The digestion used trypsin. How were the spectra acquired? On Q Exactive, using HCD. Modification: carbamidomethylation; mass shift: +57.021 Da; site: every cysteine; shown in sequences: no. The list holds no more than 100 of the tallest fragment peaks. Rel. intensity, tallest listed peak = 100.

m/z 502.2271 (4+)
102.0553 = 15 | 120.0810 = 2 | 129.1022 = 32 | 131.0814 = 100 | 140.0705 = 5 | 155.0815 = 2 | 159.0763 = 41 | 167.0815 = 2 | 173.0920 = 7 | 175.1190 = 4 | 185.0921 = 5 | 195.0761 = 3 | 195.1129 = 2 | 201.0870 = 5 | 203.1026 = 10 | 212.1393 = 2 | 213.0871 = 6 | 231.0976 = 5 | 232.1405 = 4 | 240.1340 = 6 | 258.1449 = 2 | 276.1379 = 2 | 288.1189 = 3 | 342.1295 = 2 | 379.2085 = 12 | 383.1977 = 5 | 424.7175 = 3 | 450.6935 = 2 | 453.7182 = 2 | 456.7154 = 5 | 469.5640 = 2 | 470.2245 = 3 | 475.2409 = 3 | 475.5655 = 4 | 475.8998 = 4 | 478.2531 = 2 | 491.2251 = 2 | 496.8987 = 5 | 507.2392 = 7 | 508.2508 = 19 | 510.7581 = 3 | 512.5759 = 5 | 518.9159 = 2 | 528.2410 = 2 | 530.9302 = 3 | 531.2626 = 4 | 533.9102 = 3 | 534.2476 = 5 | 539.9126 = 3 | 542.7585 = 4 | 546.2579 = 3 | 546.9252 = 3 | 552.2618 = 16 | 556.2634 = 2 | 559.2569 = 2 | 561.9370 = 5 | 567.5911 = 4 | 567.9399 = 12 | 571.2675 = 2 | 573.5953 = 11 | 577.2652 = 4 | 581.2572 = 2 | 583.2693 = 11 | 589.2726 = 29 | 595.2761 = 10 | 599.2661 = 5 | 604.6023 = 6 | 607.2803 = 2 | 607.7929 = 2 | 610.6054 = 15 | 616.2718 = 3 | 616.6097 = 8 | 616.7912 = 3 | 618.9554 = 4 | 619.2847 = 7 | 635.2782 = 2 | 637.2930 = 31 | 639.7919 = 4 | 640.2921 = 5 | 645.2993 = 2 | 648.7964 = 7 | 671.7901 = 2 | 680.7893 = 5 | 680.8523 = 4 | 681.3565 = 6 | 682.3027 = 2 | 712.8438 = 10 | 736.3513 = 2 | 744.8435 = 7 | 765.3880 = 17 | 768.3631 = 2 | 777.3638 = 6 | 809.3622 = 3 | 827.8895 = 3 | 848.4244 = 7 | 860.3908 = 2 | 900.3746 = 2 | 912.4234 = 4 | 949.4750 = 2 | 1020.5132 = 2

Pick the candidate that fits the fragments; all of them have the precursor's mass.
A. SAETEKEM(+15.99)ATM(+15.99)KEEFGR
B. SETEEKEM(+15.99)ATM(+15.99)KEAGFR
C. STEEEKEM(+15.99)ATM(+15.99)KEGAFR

It's A: SAETEKEM(+15.99)ATM(+15.99)KEEFGR.

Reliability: 99%
Annotated peaks:
102.0553 imm. E
120.0810 imm. F
131.0814 a2
155.0815 AT-H2O internal
159.0763 b2
173.0920 AT internal
175.1190 y1
201.0870 AE internal
203.1026 ET-CO internal
213.0871 ET-H2O internal
231.0976 ET internal
232.1405 y2
240.1340 EK-H2O internal
258.1449 EK internal
276.1379 M(+15.99)K internal
288.1189 b3
379.2085 y3
383.1977 y6++
424.7175 y7-CH4SO++
456.7154 y7++
475.2409 y8-CH4SO++
491.2251 y4-NH3
496.8987 y12+++
507.2392 y8++
508.2508 y4
510.7581 y9-CH4SO++
534.2476 y9-NH3++
539.9126 y13+++
542.7585 y9++
573.5953 y14+++
616.2718 y10++
616.6097 y15+++
619.2847 y5-H2O
637.2930 y5
640.2921 y16+++
671.7901 y11-H2O++
712.8438 y12-CH4SO++
744.8435 y12++
765.3880 y6
777.3638 y13-CH4SO++
809.3622 y13++
848.4244 y7-CH4SO
912.4234 y7
949.4750 y8-CH4SO
1020.5132 y9-CH4SO